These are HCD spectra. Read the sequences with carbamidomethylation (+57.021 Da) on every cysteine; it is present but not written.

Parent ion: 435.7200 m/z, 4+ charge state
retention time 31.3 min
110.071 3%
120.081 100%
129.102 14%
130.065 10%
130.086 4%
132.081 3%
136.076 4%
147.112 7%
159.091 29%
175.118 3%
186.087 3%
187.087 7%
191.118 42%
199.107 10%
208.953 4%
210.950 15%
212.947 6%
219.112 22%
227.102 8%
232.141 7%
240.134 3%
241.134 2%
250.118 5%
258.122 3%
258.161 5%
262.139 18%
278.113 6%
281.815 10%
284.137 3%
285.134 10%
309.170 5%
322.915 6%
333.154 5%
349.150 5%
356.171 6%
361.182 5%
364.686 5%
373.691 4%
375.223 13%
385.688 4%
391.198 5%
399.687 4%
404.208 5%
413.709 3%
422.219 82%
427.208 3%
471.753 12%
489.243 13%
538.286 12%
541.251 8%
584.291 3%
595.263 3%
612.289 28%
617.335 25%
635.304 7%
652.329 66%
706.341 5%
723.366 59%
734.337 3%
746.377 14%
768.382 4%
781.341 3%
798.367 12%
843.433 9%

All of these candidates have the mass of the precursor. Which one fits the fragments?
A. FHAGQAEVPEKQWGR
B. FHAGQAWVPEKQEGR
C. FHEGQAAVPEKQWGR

B, FHAGQAWVPEKQEGR. Matching b and y ions: 6 for A, 18 for B and 3 for C.

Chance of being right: 99%
Ion assignments: 120.08 [immonium F], 422.22 [y7^2+], 159.09 [immonium W], 612.29 [b6], 617.34 [y5], 746.38 [y6], 489.24 [y4], 798.37 [b7], 471.75 [y8^2+], 199.11 [internal PE-28], 281.82 [y7^3+], 285.13 [b2], 843.43 [y7], 227.10 [internal PE], 541.25 [b5], 232.14 [y2], 356.17 [b3], 364.69 [y6-18^2+], 309.17 [y5^2+], 361.18 [y3], 373.69 [y6^2+], 399.69 [b7^2+], 584.29 [a6], 110.07 [immonium H], 595.26 [b6-17], 258.12 [internal AW], 413.71 [y7-17^2+], 781.34 [b7-17], 186.09 [internal GQ], 175.12 [y1]